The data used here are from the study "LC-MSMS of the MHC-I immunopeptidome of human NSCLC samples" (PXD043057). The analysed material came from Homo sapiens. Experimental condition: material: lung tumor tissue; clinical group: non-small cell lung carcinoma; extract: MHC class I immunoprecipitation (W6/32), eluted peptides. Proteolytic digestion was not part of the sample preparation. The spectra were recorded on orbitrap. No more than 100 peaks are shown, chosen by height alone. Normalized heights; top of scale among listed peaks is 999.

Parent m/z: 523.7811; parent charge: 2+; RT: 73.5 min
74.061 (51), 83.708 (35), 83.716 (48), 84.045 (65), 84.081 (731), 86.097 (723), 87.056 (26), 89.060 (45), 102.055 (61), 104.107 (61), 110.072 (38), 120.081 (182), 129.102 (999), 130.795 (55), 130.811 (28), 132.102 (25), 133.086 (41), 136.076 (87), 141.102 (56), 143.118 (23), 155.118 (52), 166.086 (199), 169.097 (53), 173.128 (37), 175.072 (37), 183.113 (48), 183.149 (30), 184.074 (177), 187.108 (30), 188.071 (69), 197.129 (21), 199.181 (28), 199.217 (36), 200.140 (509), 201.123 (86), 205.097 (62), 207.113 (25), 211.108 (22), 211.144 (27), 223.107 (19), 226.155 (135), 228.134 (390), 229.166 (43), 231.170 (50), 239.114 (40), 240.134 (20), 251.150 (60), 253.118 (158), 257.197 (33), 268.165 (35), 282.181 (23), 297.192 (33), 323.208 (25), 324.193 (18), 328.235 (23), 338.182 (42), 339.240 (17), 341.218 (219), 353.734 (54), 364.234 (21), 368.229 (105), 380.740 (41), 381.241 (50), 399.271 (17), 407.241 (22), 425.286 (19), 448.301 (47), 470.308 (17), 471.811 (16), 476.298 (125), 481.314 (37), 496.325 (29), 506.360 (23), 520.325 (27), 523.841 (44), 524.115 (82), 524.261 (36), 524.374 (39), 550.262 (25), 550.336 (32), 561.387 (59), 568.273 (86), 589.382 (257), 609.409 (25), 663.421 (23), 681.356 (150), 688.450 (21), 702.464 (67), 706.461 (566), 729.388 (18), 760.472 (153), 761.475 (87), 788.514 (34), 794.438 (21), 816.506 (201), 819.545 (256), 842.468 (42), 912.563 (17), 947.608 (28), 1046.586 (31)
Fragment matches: 86.097 = L/I immonium, 166.086 = y(1), 120.081 = F immonium, 253.118 = y(2), 681.356 = b(6), 568.273 = b(5), 84.045 = E-H2O immonium, 102.055 = E immonium, 74.061 = a(1), 338.182 = b(3), 239.114 = b(2), 110.072 = H immonium, 550.262 = b(5)-H2O, 794.438 = b(7)
Peptide matches:
1) THVTEIISF (prob. 0.99)
Modifications: none | Calculated monoisotopic mass: 1045.5444 Da | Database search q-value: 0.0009 | Source protein: C-C chemokine receptor type 8 (CCR8, P51685) | Species: Homo sapiens | Neutral mass: 1045.548 Da | Residues whose order the peaks leave open: T1-H2, T4-E5